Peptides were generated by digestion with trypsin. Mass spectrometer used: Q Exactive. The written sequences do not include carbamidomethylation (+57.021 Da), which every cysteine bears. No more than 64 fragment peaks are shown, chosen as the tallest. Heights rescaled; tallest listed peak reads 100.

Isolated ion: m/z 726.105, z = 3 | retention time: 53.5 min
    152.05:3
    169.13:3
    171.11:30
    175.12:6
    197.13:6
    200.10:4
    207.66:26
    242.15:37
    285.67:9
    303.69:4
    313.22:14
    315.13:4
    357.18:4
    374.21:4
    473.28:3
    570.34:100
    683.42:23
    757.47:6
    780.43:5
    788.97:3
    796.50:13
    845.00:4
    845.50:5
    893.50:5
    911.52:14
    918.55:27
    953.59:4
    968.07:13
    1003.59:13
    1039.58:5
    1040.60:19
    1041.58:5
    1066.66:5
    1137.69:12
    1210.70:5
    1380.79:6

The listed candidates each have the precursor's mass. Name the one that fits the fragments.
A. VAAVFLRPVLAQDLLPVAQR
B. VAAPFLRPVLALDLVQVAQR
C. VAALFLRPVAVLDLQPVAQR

Result: A, VAAVFLRPVLAQDLLPVAQR.

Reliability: confident
Peak labels:
internal-PV-CO	169.13
b2	171.11
y1	175.12
internal-PV	197.13
internal-AQ	200.10
b3	242.15
y5 2+	285.67
y3-NH3	357.18
y3	374.21
y4	473.28
y5	570.34
y6	683.42
b7	757.47
y7	796.50
y15 2+	845.00
y15 2+ isotope	845.50
y8-H2O	893.50
y8	911.52
y16 2+	918.55
b9	953.59
y17 2+	968.07
y18 2+	1003.59
y9	1039.58
b10	1066.66
b11	1137.69
b13	1380.79